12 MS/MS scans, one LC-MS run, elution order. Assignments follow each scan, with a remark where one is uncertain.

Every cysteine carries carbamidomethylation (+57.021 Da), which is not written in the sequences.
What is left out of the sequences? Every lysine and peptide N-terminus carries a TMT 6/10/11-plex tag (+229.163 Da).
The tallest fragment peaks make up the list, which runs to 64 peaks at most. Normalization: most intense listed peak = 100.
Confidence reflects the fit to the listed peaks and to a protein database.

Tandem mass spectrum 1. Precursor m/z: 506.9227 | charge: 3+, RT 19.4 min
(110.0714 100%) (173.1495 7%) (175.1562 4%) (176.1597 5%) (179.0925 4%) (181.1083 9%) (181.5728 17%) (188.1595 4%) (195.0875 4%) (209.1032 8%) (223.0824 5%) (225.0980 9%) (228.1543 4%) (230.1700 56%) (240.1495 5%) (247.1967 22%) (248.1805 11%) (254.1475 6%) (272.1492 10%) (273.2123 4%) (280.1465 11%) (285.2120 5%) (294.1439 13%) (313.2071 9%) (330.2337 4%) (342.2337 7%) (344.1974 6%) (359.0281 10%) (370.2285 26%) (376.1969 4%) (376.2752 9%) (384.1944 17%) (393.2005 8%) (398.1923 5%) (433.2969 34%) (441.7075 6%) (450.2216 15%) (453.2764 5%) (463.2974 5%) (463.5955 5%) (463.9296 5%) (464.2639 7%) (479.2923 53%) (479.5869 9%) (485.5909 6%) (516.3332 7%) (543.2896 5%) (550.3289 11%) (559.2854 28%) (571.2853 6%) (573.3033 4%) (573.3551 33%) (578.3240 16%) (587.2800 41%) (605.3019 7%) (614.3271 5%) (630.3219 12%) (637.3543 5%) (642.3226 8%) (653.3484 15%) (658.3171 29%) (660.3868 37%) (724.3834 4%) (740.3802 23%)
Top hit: M(+31.99)GHAHSGM(+15.99)GK
Assignment confidence: probable, 90%
Chemical formula: C56[13C]8H105N17[15N]2O19S2 | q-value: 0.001 | Species: Mus musculus
Ions assigned: imm. H 110.0714; tag ion 230.1700; b3 587.2800; y5-CH4SO 660.3868; y2 433.2969; y4-CH4SO 573.3551; b4 658.3171; a3 559.2854; b2 450.2216; b3++ 294.1439; a4 630.3219; y1 376.2752; b1 393.2005; y3-CH4SO 516.3332; precursor-CH4SO+++ 485.5909; b6++ 441.7075; b5++ 398.1923; y4 637.3543; y5 724.3834

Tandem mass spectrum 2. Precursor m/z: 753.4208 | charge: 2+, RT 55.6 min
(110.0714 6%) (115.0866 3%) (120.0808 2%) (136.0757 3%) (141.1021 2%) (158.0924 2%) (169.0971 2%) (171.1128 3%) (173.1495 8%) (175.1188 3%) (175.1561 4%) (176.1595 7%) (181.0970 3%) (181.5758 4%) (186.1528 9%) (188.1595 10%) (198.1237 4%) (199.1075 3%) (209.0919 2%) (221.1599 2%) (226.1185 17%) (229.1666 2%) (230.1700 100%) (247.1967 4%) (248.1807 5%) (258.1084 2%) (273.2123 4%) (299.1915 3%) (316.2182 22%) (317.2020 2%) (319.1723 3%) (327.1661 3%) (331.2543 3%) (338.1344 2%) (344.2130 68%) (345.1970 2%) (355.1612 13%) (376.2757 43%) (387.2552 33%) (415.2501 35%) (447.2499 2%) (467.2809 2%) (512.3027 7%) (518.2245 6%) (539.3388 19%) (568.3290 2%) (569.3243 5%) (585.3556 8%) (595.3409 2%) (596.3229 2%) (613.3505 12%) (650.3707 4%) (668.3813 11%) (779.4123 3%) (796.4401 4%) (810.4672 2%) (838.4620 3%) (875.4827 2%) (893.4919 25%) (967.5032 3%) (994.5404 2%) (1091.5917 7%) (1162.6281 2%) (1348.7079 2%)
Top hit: unassigned

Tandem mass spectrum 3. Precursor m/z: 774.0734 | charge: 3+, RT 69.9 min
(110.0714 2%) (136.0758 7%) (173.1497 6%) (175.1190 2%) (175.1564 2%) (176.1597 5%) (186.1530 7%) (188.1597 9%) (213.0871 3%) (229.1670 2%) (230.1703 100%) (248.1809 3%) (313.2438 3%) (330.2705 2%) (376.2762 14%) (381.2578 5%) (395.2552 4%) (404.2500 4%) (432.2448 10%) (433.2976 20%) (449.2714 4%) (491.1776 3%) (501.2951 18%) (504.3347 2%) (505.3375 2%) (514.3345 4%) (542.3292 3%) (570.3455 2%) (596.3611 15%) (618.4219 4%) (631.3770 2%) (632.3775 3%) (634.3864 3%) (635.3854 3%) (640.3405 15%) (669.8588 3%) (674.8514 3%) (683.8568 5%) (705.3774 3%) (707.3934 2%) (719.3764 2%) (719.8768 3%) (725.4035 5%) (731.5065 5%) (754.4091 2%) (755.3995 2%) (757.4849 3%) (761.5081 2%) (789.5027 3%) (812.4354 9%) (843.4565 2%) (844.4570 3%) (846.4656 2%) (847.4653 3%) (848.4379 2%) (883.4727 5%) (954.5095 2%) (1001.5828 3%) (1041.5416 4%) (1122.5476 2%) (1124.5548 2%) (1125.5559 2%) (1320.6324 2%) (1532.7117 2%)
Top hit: W(+15.99)KPDYDSAASEYGK
Assignment confidence: probable, 90%
Chemical formula: C97[13C]12H161N20[15N]3O32 | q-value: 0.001 | Species: Mus musculus
Ions assigned: tag ion 230.1703; y2 433.2976; b4++ 501.2951; y3 596.3611; b6++ 640.3405; y1 376.2762; b1 432.2448; y5 812.4354; imm. Y 136.0758; b7++ 683.8568; y4 725.4035; y6 883.4727; y8 1041.5416; b2++ 395.2552; a1 404.2500; b2 789.5027; b8++ iso1 719.8768; int PDYD 491.1776; b7-H2O++ 674.8514; b4 1001.5828; a2 761.5081; b8++ 719.3764; y7 954.5095; int KPD 570.3455; y4-H2O 707.3934

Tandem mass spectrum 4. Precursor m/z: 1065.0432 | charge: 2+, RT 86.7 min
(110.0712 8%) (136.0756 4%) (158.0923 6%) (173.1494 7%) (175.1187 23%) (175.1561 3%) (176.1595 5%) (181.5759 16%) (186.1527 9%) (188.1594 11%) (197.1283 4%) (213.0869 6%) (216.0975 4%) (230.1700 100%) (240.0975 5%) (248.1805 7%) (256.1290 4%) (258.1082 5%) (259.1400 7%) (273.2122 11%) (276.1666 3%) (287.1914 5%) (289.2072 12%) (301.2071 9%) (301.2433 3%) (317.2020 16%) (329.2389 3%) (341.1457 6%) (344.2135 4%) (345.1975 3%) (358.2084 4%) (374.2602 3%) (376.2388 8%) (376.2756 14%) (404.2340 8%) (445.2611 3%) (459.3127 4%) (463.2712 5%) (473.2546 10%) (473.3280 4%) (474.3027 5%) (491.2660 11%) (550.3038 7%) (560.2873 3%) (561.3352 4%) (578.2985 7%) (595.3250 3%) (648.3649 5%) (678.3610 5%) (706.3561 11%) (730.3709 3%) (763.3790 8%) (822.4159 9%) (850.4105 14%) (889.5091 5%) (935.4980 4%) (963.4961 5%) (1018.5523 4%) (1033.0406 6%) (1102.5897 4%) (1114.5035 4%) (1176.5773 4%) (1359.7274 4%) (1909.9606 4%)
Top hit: SSSSQGSLM(+15.99)EQISSVVTR at M+1
Assignment confidence: secure, 99%
Chemical formula: C83[13C]4H151N24[15N]O34S | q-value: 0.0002 | Species: Mus musculus
Ions assigned: tag ion 230.1700; y1 175.1187; b1 317.2020; b7 850.4105; a1 289.2072; b5 706.3561; b3 491.2660; b3-H2O 473.2546; a7 822.4159; b6 763.3790; a2 376.2388; b2 404.2340; b4 578.2985; y2-NH3 259.1400; a4 550.3038; y1-NH3 158.0923; a3 463.2712; b8 963.4961; y8 889.5091; a5 678.3610; y4 474.3027; y6 648.3649; y9 1018.5523; y5 561.3352; a8 935.4980; y3-NH3 358.2084; b4-H2O 560.2873; y2 276.1666

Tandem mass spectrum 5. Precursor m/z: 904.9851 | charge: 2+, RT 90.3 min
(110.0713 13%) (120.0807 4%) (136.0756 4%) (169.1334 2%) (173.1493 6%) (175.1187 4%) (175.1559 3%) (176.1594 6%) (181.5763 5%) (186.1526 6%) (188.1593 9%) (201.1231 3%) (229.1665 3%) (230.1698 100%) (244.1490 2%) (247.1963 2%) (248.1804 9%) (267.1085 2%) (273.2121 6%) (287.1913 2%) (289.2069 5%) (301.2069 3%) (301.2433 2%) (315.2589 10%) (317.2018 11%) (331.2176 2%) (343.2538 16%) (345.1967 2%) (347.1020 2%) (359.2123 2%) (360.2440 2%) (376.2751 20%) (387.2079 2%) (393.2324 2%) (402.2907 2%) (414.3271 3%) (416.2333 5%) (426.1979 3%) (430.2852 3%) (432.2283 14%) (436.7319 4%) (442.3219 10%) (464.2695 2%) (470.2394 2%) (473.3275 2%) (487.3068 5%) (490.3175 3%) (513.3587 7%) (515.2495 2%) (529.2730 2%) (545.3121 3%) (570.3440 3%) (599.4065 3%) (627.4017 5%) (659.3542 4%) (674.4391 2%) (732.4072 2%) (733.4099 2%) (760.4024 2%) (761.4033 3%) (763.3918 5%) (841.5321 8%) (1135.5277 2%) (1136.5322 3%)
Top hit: SDLNTVCDALNK at M+1
Assignment confidence: secure, 99%
Chemical formula: C70[13C]8H132N18[15N]2O26S | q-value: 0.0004 | Species: Mus musculus
Ions assigned: tag ion 230.1698; y1 376.2751; b2 432.2283; b1 317.2018; a1 289.2069; b4 659.3542; b3 545.3121; y2 490.3175; b5 iso1 761.4033; b5 760.4024; y4 674.4391; a5 iso1 733.4099; a5 732.4072

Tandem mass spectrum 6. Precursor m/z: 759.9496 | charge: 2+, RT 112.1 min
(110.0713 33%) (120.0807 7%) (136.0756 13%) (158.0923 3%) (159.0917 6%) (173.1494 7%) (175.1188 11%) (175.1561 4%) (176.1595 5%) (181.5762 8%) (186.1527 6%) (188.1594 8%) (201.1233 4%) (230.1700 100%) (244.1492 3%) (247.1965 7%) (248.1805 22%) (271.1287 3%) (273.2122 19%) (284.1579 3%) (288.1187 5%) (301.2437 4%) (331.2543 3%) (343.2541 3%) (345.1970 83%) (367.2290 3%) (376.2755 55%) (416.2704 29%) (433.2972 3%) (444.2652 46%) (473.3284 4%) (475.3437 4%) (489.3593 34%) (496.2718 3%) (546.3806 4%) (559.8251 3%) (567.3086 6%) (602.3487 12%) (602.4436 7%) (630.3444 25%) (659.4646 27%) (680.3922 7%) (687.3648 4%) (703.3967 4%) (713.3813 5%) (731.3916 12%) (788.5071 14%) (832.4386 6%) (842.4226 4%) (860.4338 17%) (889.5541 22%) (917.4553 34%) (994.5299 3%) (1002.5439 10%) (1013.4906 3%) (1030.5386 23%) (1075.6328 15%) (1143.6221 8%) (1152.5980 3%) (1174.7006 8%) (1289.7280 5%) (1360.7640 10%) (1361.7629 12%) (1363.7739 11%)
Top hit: DVWTEGILK
Assignment confidence: secure, 99%
Chemical formula: C65[13C]8H117N13[15N]2O19 | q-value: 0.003 | Species: Mus musculus
Ions assigned: tag ion 230.1700; b1 345.1970; y1 376.2755; b2 444.2652; y2 489.3593; b6 917.4553; a2 416.2704; y4 659.4646; b3 630.3444; b7 1030.5386; y6 889.5541; b5 860.4338; y7 1075.6328; y5 788.5071; b4 731.3916; a3 602.3487; a7 1002.5439; y8 1174.7006; b8 1143.6221; y3 602.4436; imm. W 159.0917; a5 832.4386; b4-H2O 713.3813; int TEG 288.1187; a4 703.3967; b5-H2O 842.4226

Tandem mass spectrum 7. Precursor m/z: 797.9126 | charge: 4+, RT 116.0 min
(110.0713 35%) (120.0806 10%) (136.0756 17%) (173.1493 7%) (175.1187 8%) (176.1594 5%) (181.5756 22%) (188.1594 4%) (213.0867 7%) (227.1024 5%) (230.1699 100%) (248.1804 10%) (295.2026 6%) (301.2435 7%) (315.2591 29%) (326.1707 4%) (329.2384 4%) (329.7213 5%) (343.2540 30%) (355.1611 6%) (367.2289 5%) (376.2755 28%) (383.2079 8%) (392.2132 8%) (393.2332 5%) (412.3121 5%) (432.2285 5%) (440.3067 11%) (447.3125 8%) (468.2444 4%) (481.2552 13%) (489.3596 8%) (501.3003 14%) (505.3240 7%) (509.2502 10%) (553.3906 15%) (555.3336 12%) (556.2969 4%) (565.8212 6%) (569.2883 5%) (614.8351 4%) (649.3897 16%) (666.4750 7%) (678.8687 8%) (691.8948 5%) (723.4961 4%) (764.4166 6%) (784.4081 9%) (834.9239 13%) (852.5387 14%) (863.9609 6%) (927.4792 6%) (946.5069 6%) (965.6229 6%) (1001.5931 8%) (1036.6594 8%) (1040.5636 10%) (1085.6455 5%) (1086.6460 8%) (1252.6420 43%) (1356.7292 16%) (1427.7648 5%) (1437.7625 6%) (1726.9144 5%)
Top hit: YYLDSLDRIGAGDYQPTEQDILRTR at M+1
Assignment confidence: probable, 90%
Chemical formula: C137[13C]4H220N37[15N]O46 | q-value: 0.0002 | Species: Mus musculus
Ions assigned: tag ion 230.1699; imm. Y 136.0756; y11 1356.7292; b13++ 834.9239; b4 784.4081; y11++ 678.8687; y1 175.1187; y5++ 329.7213; b1 393.2332; b2 556.2969; y10++ 614.8351

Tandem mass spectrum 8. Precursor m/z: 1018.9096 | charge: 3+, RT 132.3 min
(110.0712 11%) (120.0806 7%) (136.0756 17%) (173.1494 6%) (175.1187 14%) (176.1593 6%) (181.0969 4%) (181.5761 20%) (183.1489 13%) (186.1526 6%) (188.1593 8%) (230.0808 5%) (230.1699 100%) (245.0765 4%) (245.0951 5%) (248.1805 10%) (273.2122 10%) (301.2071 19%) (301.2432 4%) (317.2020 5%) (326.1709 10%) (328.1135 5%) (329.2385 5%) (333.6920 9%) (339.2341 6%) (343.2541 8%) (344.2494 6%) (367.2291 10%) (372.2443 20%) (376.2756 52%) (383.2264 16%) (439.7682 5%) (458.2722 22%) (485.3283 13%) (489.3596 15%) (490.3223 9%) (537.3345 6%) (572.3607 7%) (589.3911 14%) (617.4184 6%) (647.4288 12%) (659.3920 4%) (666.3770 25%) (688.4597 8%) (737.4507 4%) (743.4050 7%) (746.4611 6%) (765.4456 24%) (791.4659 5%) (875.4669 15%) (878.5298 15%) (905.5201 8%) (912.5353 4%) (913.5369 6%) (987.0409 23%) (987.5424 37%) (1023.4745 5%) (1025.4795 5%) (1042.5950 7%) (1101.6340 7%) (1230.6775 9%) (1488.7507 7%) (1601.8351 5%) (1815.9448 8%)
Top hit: SLTIRPALELQELDSPDDAIGTIK at M+1
Assignment confidence: uncertain, 60%
Ions assigned: tag ion 230.1699; y1 376.2756; y5-NH3++ 372.2443; y2 489.3596; y4 647.4288; b1 317.2020

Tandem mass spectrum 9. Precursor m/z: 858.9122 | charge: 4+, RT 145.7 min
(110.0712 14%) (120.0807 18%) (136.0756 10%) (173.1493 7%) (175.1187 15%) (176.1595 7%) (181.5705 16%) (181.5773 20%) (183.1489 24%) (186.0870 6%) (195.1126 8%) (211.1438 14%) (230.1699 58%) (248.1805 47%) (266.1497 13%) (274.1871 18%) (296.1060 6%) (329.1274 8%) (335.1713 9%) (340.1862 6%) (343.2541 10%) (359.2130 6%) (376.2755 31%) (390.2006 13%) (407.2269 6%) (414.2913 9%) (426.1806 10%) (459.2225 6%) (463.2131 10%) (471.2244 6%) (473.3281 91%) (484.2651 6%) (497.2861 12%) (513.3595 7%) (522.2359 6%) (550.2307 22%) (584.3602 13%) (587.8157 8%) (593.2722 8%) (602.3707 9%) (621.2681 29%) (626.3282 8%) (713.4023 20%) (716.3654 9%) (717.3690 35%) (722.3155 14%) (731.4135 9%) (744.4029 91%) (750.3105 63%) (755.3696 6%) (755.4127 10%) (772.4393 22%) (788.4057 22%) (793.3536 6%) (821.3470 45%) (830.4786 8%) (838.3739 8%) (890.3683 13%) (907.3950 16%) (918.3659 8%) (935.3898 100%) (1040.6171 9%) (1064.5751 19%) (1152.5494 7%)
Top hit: CCAEANPPACYGTVLAEFQPLVEEPK with an aluminium ion in place of three protons (+23.958 Da); the site is not settled
Assignment confidence: probable, 90%
Species: Mus musculus
Ions assigned: b6 935.3898; y2 473.3281; b4 750.3105; tag ion 230.1699; b5 821.3470; y1 376.2755; b3 621.2681; int PL-CO 183.1489; b2 550.2307; y7 1064.5751; imm. F 120.0807; a6 907.3950; a4 722.3155; int PL 211.1438; b1 390.2006; y3-H2O 584.3602; int PPA 266.1497; int PLVE(+23.96) 463.2131; int PPAC 426.1806; imm. Y 136.0756; y3 602.3707; y8-H2O++ 587.8157; b6-NH3 918.3659; int PAC 329.1274; int PP 195.1126; a3 593.2722; a5 793.3536; y6++ 484.2651; y4 755.3696; int AN 186.0870; a2 522.2359

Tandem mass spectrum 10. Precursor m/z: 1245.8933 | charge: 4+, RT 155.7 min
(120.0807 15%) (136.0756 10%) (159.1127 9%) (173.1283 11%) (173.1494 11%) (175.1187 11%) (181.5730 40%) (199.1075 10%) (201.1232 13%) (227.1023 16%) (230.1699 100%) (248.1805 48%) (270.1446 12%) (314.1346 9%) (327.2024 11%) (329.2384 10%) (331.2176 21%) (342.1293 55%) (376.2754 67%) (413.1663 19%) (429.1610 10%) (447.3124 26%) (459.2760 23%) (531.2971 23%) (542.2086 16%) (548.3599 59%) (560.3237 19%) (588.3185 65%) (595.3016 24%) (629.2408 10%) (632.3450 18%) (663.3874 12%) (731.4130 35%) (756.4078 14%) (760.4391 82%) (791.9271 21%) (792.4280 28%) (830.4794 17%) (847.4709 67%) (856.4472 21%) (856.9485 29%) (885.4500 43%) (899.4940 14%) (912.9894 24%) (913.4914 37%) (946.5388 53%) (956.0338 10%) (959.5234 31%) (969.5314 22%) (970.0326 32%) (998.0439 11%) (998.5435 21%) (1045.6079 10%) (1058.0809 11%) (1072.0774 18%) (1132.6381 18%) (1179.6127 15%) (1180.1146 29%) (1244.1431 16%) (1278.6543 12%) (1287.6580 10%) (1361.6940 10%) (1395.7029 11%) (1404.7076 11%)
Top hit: TQEPAEPQKDELLGFTDQSFSPEDAESLSVLSVVSPDTAK at M+1
Assignment confidence: probable, 95%
Close rivals: TQEPAEPQKDELLGFTDQ(+0.98)SFSPEDAESLSVLSVVSPDTAK - outside chance, 5%
Deamidation and a 13C precursor both add about 1 Da.
Chemical formula: C210[13C]12H351N48[15N]3O77 | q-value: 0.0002 | Species: Mus musculus
Ions assigned (best match): tag ion 230.1699; y5 760.4391; y1 376.2754; y6 847.4709; b3 588.3185; y3 548.3599; int PED 342.1293; y7 946.5388; b6 885.4500; b12++ iso1 913.4914; b13++ iso1 970.0326; b11++ iso1 856.9485; b17++ iso1 1180.1146; b10++ iso1 792.4280; y2 447.3124; b12++ 912.9894; b2 459.2760; b13++ 969.5314; b14++ iso1 998.5435; b11++ 856.4472; b10++ 791.9271; b1 331.2176; int PEDA 413.1663; a3 560.3237; y9 1132.6381; int EP 227.1023; int PEDAE 542.2086; imm. F 120.0807; b17++ 1179.6127; b5 756.4078; int SL 201.1232; b19-NH3++ 1278.6543; y4 663.3874; b21-NH3++ 1395.7029; b14++ 998.0439; int SL-CO 173.1283; int PEDAES 629.2408; int EP-CO 199.1075; int SPED 429.1610; y8 1045.6079; int SPE 314.1346

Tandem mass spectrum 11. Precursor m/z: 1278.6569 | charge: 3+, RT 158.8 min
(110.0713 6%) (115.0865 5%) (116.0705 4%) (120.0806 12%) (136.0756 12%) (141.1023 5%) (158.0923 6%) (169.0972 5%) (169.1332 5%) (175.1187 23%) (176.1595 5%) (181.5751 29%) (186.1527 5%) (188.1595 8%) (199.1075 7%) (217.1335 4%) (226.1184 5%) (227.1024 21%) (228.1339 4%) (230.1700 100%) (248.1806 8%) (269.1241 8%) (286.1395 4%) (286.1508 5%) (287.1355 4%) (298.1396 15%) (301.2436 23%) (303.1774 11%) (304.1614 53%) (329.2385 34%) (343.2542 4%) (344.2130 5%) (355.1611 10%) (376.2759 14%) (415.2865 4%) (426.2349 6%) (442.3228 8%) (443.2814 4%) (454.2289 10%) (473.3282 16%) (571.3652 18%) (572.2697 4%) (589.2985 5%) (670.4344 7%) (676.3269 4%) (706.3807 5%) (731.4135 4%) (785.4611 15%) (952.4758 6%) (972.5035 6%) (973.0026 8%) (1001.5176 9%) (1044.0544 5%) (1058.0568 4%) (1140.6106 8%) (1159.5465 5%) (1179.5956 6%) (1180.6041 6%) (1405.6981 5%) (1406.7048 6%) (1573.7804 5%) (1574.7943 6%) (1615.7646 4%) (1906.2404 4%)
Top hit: VLEVDSERPVTCTLDGLFPAPEAGVYLSLGDQ(+0.98)R
Assignment confidence: probable, 90%
Chemical formula: C166[13C]4H270N41[15N]O56S | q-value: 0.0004 | Species: Mus musculus
Ions assigned: tag ion 230.1700; y2 304.1614; b1 329.2385; y1 175.1187; a1 301.2436; int PE 227.1024; b3 571.3652; int APE 298.1396; b5 785.4611; imm. F 120.0806; imm. Y 136.0756; int PEAGV 454.2289; int PEAG 355.1611; b8-NH3 1140.6106; b15++ iso1 973.0026; b2 442.3228; b4 670.4344; int PE-CO 199.1075; y11 iso1 1180.6041; y8 952.4758; y11 1179.5956; y15 iso1 1574.7943; y1-NH3 158.0923; b15++ 972.5035; y13 iso1 1406.7048; int PA-CO 141.1023; y15 1573.7804; y13 1405.6981; int PA 169.0972; y5 589.2985; y2-H2O 286.1508; int AGV 228.1339; y6 676.3269; y2-NH3 287.1355; y5-NH3 572.2697; int LDG 286.1395

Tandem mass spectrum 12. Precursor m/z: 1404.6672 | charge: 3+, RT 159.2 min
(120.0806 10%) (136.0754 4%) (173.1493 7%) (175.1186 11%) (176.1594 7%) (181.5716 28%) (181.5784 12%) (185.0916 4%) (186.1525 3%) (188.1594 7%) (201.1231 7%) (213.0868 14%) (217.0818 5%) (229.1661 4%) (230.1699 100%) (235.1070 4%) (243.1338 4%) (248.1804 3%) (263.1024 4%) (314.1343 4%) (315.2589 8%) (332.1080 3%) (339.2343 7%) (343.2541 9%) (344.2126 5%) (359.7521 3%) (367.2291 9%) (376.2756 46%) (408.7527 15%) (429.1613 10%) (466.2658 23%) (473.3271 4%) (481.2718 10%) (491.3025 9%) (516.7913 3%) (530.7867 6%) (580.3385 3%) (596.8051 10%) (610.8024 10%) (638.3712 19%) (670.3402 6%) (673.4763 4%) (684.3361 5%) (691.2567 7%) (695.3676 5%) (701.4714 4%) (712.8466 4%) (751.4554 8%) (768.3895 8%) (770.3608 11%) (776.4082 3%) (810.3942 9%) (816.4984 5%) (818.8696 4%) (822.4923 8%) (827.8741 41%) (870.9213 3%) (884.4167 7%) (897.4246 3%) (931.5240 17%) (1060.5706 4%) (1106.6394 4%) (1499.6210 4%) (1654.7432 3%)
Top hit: NKDDECFGDDIEELPDTDFDFEGNLALFDK at M+1
Assignment confidence: secure, 99%
Chemical formula: C177[13C]12H279N38[15N]3O65S | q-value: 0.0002 | Species: Mus musculus
Ions assigned: tag ion 230.1699; y1 376.2756; b10++ 827.8741; b4++ 466.2658; y3 638.3712; b4 931.5240; b3++ 408.7527; int PD 213.0868; b9++ 770.3608; int PDTD 429.1613; b6++ 610.8024; imm. F 120.0806; y4-H2O++ 367.2291; y2 491.3025; y4 751.4554; y5 822.4923; int PDTDFD 691.2567; b11++ 884.4167; b5++ 530.7867; b3 816.4984; b7++ 684.3361; int DT 217.0818; b1 344.2126; b5 1060.5706; int PDT 314.1343; int IE 243.1338; b10-H2O++ 818.8696; int DF-CO 235.1070; b8++ 712.8466; int DF 263.1024; b2 701.4714; int PD-CO 185.0916; a2 673.4763; y8 1106.6394; b10 1654.7432; int DTD 332.1080

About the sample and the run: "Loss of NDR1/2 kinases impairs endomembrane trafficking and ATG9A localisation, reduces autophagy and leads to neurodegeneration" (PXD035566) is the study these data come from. The specimen is from Mus musculus. The study asks how loss of the kinases NDR1 and NDR2 in neurons affects brain proteostasis, endocytosis and autophagy. Hippocampi from five neuron-specific Ndr1/2 double knockout mice and five control littermates at postnatal day 20 were TMT 10-plex labelled and analysed for total proteome and phosphoproteome. Only two runs are deposited: one high-pH fraction of the total proteome acquired with two fragmentation methods. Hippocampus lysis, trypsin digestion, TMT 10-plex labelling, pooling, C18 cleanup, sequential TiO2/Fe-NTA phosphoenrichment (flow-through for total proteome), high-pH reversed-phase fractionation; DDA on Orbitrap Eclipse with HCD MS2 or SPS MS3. Protease for the digest: trypsin. The measurements used Orbitrap Eclipse as the mass spectrometer and HCD for fragmentation.